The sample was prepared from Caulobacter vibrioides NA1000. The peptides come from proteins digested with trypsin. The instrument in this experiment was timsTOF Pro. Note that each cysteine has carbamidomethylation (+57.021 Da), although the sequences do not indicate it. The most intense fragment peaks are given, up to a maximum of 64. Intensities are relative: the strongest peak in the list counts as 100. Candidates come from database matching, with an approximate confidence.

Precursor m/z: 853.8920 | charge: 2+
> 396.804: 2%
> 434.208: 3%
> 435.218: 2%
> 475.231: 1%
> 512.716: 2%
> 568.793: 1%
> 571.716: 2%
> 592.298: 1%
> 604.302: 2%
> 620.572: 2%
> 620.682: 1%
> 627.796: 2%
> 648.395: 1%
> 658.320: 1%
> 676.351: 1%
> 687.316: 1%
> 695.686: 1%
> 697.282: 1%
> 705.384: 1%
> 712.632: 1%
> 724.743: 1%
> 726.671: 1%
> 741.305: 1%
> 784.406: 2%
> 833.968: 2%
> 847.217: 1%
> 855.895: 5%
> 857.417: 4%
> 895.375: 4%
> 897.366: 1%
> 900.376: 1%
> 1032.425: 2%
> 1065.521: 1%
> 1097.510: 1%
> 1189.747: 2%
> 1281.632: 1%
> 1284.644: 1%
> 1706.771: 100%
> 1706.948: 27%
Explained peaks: y4 at 475.231; y6 +E[Cation:K]V at 741.305; y8 +PG at 895.375; y9 +H at 1032.425; b4 at 434.208; b6 +VA at 604.302; b7-NH3 at 658.320; p at 1706.771
Possible sequences:
1. AAQYVAAHPGEVCPAK and a potassium ion in place of a proton (+37.956 Da), position not fixed by the fragments [0.40]
Precursor neutral mass: 1705.769 Da